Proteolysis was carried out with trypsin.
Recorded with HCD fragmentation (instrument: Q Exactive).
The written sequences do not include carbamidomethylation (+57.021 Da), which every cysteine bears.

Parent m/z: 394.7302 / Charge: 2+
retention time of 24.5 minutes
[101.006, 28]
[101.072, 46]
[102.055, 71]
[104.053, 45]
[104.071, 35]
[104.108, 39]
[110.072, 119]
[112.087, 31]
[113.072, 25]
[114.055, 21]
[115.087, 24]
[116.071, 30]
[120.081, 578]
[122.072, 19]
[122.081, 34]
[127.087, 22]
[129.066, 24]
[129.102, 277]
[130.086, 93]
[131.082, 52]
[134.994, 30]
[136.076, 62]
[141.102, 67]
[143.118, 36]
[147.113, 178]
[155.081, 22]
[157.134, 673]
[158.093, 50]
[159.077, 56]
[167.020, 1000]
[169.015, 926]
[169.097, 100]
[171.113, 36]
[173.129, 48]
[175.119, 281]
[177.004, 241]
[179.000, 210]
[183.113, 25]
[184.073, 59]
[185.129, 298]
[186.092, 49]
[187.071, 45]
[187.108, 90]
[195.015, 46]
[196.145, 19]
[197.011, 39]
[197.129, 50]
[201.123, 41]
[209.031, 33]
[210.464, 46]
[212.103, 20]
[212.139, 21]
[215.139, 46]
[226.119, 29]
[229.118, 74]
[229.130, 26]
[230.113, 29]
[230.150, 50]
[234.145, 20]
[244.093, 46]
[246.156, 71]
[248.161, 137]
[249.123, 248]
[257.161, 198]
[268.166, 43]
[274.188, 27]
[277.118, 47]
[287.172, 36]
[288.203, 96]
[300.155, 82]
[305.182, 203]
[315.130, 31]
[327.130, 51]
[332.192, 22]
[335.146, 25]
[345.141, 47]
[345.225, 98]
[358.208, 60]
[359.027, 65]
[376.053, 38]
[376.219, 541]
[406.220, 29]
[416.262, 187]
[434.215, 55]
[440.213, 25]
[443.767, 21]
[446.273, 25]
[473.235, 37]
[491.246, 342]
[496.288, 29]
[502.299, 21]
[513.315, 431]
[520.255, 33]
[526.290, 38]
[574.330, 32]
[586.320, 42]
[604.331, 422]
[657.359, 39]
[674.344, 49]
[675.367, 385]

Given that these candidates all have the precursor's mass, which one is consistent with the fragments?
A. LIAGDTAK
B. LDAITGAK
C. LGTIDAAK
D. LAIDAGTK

Pick D, LAIDAGTK.

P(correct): 0.99
Fragment ions: 129.10 (y1-H2O) | 130.09 (y1-NH3) | 147.11 (y1) | 157.13 (a2) | 185.13 (b2) | 212.10 (internal-AGT-H2O) | 230.11 (internal-AGT) | 230.15 (y2-H2O) | 244.09 (internal-DAG) | 248.16 (y2) | 287.17 (y3-H2O) | 300.16 (internal-AID) | 305.18 (y3) | 345.14 (internal-DAGT) | 358.21 (y4-H2O) | 376.22 (y4) | 473.24 (y5-H2O) | 491.25 (y5) | 586.32 (y6-H2O) | 604.33 (y6) | 657.36 (y7-H2O) | 675.37 (y7)